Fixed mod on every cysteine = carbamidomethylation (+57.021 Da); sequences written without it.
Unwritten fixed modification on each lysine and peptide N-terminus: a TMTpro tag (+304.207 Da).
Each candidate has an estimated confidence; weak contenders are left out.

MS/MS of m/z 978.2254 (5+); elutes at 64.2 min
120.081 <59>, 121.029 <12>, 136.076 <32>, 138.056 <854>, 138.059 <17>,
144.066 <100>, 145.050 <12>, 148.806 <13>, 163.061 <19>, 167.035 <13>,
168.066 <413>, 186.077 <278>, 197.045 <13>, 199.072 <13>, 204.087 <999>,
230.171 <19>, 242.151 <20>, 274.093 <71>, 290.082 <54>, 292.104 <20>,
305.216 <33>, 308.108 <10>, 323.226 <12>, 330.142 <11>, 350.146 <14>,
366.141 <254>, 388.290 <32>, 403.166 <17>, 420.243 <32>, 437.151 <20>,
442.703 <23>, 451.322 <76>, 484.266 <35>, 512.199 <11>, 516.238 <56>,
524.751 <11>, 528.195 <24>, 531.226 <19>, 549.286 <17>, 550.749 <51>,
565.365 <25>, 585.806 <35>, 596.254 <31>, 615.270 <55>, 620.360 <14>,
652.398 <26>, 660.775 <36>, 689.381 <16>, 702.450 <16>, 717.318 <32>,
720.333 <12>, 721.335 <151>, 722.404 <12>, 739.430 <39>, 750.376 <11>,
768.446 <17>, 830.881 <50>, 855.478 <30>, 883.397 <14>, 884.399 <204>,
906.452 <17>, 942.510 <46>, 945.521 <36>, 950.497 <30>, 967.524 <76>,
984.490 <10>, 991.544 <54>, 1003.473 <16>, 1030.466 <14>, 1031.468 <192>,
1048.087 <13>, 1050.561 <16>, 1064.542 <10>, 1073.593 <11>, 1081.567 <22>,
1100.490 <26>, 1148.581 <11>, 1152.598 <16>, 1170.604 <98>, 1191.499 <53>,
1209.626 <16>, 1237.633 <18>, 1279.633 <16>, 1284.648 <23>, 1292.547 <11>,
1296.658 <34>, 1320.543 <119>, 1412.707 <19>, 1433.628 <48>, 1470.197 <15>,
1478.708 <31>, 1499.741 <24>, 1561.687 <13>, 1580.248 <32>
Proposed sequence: DEGDYFCELQVSGANPMSSNK carrying about 1931 Da of N-glycan of unsettled composition - 0.90
Measured neutral mass: 4886.091 Da
Matched peaks: 451.322 = y1, 565.365 = y2, 652.398 = y3, 739.430 = y4, 967.524 = y6, 484.266 = y6++, 1081.567 = y7, 1152.598 = y8, 1209.626 = y9, 1296.658 = y10, 420.243 = b1, 549.286 = b2, 721.335 = b4, 884.399 = b5, 1031.468 = b6, 1191.499 = b7, 1320.543 = b8, 1433.628 = b9, 1561.687 = b10, 722.404 = y4-NH3, 950.497 = y6-NH3, 1064.542 = y7-NH3, 1279.633 = y10-NH3, 1003.473 = a6, 1292.547 = a8, 138.056 = ox HexNAc fragment, 144.066 = ox HexNAc fragment, 168.066 = ox HexNAc-2H2O, 186.077 = ox HexNAc-H2O, 204.087 = ox HexNAc, 366.141 = ox HexHexNAc, 512.199 = ox HexHexNAcFuc, 528.195 = ox Hex2HexNAc, 1478.708 = Y0++, 1580.248 = Y1++, 242.151 = internal LQ, 290.082 = internal CE, 308.108 = internal FC, 330.142 = internal SGAN, 403.166 = internal CEL, 437.151 = internal FCE, 531.226 = internal CELQ, 120.081 = immonium F, 136.076 = immonium Y, 305.216 = cleaved tag

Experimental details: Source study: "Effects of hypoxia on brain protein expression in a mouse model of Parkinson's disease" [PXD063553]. Species sampled: Mus musculus. The protease used was trypsin. Tandem mass spectra were obtained by HCD.